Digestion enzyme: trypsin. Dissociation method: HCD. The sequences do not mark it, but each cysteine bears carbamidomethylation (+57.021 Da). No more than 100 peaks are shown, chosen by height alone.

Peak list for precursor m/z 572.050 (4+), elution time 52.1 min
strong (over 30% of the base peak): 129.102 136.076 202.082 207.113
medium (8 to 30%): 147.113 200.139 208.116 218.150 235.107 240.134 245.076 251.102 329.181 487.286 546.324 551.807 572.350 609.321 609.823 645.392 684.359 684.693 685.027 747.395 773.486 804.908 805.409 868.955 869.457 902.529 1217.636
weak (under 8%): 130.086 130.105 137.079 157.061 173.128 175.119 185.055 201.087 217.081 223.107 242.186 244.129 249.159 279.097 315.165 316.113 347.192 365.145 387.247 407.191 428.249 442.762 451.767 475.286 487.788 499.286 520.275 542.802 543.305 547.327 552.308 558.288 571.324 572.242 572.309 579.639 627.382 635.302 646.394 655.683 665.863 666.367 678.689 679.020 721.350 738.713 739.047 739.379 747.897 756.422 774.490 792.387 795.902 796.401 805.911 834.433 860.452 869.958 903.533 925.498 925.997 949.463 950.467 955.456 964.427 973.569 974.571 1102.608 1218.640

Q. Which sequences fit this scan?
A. {"AYSNIKDYIDEAEKVAKEAK": "very strong"}

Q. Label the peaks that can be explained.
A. 147.113 y1 +K, 218.150 y2 +A, 347.192 y3 +E, 475.286 y4 +K, 546.324 y5 +A, 645.392 y6 +V, 773.486 y7 +K, 387.247 y7²⁺, 902.529 y8 +E, 451.767 y8²⁺, 973.569 y9 +A, 487.286 y9²⁺, 1102.608 y10 +E, 551.807 y10²⁺, 1217.636 y11 +D, 609.321 y11²⁺, 665.863 y12²⁺ +I, 747.395 y13²⁺ +Y, 804.908 y14²⁺ +D, 868.955 y15²⁺ +K, 579.639 y15³⁺, 925.498 y16²⁺ +I, 684.359 y18³⁺ +SN, 738.713 y19³⁺ +Y, 235.107 b2 +AY, 792.387 b7, 955.456 b8 +Y, 129.102 y1-H2O, 130.086 y1-NH3, 200.139 y2-H2O, 329.181 y3-H2O, 627.382 y6-H2O, 442.762 y8-H2O²⁺, 542.802 y10-H2O²⁺, 795.902 y14-H2O²⁺, 796.401 y14-NH3²⁺, 207.113 a2, 201.087 EA internal, 202.082 SN internal, 217.081 DE-CO internal, 223.107 YS-CO internal, 242.186 IK internal, 244.129 KD internal, 245.076 DE internal, 251.102 YS internal, 279.097 DY internal, 315.165 SNI internal, 316.113 DEA internal, 365.145 YSN internal, 407.191 KDY internal, 428.249 AEKV internal, 520.275 IKDY internal, 136.076 Y immonium, 130.105 y1-H2O iso1, 137.079 Y immonium iso1, 208.116 a2 iso1, 487.788 y9²⁺ iso1, 543.305 y10-H2O²⁺ iso1, 547.327 y5 iso1, 552.308 y10²⁺ iso1, 609.823 y11²⁺ iso1, 646.394 y6 iso1, 666.367 y12²⁺ iso1, 684.693 y18³⁺ iso1, 685.027 y18³⁺ iso2, 739.047 y19³⁺ iso1, 739.379 y19³⁺ iso2, 747.897 y13²⁺ iso1, 774.490 y7 iso1, 805.409 y14²⁺ iso1, 805.911 y14²⁺ iso2, 869.457 y15²⁺ iso1, 869.958 y15²⁺ iso2, 903.533 y8 iso1, 925.997 y16²⁺ iso1, 974.571 y9 iso1, 1218.640 y11 iso1

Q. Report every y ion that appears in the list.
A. y1, y2, y3, y4, y5, y6, y7, y8, y9, y10, y11, y12, y13, y14, y15, y16, y18 and y19.